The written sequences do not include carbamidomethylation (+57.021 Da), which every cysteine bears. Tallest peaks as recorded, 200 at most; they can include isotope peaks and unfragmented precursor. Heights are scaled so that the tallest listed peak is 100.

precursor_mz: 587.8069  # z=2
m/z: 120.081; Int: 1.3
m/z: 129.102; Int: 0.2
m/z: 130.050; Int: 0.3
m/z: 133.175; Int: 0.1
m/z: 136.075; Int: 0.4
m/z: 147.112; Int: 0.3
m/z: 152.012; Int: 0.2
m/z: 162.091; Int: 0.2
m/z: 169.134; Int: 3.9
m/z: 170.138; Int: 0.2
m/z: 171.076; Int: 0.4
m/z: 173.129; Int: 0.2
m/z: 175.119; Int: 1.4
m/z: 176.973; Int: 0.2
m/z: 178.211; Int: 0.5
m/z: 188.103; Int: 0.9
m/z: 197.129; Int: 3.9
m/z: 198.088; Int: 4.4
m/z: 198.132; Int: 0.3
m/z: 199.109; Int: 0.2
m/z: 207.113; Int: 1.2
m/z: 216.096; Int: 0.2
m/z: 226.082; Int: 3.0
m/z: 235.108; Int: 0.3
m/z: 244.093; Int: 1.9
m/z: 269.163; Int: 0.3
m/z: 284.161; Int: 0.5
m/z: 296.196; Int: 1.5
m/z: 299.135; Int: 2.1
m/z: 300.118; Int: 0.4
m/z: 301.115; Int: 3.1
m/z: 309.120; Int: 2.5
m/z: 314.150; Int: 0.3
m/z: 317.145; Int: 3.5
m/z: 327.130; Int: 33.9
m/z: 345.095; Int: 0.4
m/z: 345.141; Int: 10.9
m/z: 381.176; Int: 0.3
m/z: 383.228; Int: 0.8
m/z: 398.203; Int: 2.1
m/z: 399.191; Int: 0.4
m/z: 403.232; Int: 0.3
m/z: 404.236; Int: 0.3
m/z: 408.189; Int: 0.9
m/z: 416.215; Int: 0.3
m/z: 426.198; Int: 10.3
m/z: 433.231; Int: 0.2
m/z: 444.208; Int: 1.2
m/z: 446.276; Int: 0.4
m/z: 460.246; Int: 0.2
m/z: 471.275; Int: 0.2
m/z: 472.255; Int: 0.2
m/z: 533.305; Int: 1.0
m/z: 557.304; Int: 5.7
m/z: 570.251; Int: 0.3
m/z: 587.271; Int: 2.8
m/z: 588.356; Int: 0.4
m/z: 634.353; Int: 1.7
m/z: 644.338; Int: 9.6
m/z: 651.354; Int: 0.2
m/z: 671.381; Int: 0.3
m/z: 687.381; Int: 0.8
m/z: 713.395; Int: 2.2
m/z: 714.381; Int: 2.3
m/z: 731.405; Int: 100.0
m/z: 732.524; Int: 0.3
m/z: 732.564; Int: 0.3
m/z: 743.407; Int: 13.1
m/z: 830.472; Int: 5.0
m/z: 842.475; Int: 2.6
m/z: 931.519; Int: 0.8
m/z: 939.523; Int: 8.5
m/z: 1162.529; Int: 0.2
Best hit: [Acetyl]-SNTVPTSSALR
Certainty: secure
Also possible: none close
Calculated mass: 1173.5990 Da
Precursor mass error: +0.2 ppm
Precursor neutral mass: 1173.599 Da
Order not fixed by the main ion series: S8-L10
Ion assignments: 175.12 -> y1 | 446.28 -> y4 | 533.31 -> y5 | 634.35 -> y6 | 731.41 -> y7 | 830.47 -> y8 | 931.52 -> y9 | 130.05 -> b1 | 244.09 -> b2 | 345.14 -> b3 | 444.21 -> b4 | 713.40 -> y7-H2O | 714.38 -> y7-NH3 | 226.08 -> b2-H2O | 327.13 -> b3-H2O | 426.20 -> b4-H2O | 216.10 -> a2 | 317.15 -> a3 | 416.22 -> a4 | 169.13 -> internal-VP-CO | 197.13 -> internal-VP | 199.11 -> internal-PT | 170.14 -> internal-VP-CO M+1 | 198.13 -> internal-VP M+1

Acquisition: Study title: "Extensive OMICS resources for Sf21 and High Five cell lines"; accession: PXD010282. Species in the dataset: Spodoptera frugiperda and Trichoplusia ni. The digesting enzyme was trypsin. The peak lists were processed by MaxQuant, which moves fragments of known charge to their 1+ m/z.